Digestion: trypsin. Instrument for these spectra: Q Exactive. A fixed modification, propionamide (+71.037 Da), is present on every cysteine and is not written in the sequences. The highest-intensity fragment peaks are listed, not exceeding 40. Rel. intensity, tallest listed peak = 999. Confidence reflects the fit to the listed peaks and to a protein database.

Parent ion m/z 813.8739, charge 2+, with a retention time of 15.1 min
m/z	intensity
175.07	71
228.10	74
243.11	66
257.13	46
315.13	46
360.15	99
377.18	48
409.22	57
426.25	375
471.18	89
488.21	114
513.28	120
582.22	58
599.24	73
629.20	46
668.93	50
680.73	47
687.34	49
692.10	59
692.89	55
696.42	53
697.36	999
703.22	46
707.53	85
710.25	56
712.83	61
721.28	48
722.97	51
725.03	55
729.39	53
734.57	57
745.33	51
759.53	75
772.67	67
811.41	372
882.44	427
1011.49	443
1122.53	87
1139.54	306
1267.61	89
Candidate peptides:
1) SSANQQEANPSSPGPR	0.90
PTMs: none
Intensity explained: 77%
Order not shown by the fragments: A3-N4, P10-S11, P13-R16
Identified fragments:
175.07	71	b2
228.10	74	b3-H2O
243.11	66	internal NQ
257.13	46	internal QQ
315.13	46	internal EAN
360.15	99	b4
377.18	48	?
409.22	57	y4-NH3
426.25	375	y4
471.18	89	b5-NH3
488.21	114	b5
513.28	120	y5
582.22	58	?
599.24	73	b6-NH3
629.20	46	?
668.93	50	?
680.73	47	?
687.34	49	?
692.10	59	?
692.89	55	?
696.42	53	?
697.36	999	y7
703.22	46	?
707.53	85	?
710.25	56	?
712.83	61	?
721.28	48	?
722.97	51	?
725.03	55	?
729.39	53	?
734.57	57	?
745.33	51	?
759.53	75	?
772.67	67	?
811.41	372	y8
882.44	427	y9
1011.49	443	y10
1122.53	87	y11-NH3
1139.54	306	y11
1267.61	89	y12